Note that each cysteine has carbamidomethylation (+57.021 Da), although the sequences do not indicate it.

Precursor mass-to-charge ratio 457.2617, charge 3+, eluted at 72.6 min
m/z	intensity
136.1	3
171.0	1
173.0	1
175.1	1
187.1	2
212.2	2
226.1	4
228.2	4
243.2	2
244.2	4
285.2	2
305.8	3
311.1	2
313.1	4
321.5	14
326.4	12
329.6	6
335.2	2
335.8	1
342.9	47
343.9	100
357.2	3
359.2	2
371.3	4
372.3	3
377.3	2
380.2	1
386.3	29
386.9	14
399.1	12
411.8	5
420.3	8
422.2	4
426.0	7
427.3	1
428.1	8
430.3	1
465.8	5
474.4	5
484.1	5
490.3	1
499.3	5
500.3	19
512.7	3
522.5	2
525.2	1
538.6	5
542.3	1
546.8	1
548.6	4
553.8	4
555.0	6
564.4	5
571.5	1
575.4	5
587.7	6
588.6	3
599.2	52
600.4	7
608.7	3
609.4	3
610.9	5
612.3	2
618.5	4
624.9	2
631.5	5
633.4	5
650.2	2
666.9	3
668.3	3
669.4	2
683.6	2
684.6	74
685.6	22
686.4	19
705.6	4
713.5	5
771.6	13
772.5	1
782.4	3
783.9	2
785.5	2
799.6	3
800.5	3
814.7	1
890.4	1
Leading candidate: NQEQVSPLTLLK, very high
Modified residues: none
Calculated monoisotopic mass: 1368.7613 Da
Cleavages seen: 6 of 11
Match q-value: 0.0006
Protein match: Alpha-2-antiplasmin (SERPINF2, P08697)
Residues: 40-51
Species: Homo sapiens
Precursor neutral mass: 1368.763 Da
Termini: one end was not made by the enzyme
Stretches of unproven order: N1-Q2, E3-Q4, P7-L8, L10-K12
Peak labels: 243.2 is b2; 342.9 is y6++; 343.9 is b6++; 386.3 is y7++; 474.4 is y4; 499.3 is b9++; 500.3 is b4; 564.4 is y10++; 599.2 is b5; 600.4 is b5 13C; 684.6 is y6; 685.6 is y6 13C; 771.6 is y7; 772.5 is y7 13C

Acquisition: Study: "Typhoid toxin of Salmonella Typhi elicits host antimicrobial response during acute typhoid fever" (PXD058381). The sample was sourced from Homo sapiens. Sample conditions: material: blood plasma, immunodepleted of 14 abundant proteins. Proteins were cut into peptides with trypsin. Instrument used: LTQ Orbitrap Elite. Fragmentation used: CID. The fragment scans are low resolution (about ±0.5 m/z).